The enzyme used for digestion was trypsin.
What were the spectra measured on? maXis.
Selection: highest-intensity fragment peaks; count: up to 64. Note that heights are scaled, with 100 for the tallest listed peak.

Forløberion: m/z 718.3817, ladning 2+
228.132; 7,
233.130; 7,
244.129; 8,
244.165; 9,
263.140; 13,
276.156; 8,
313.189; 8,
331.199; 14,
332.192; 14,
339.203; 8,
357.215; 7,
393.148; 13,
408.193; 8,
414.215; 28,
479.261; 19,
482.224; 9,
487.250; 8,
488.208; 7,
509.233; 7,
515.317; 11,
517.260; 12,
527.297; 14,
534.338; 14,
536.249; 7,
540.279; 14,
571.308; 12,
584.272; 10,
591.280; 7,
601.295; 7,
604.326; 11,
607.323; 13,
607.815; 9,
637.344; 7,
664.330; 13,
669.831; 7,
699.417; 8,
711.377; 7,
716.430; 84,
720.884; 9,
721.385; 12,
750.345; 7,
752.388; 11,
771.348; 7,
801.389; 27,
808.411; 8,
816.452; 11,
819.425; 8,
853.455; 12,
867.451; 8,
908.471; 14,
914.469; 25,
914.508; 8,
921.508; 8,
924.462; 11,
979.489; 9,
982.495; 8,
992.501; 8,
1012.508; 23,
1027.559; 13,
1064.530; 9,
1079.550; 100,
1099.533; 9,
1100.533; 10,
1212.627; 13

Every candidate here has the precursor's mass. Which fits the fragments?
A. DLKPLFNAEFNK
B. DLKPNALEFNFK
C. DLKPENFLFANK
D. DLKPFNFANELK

DLKPENFLFANK, listed as C. How many b and y ions does each candidate match? 5 for A, 5 for B, 8 for C and 6 for D.

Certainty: very high
Assignments:
  1079.550 y9
  479.261 y4
  332.192 y3
  540.279 y9 2+
  853.455 y7
  604.326 y10 2+
  339.203 b3-H2O
  982.495 y8
  244.129 y2-NH3
  601.295 int PENFL
  357.215 b3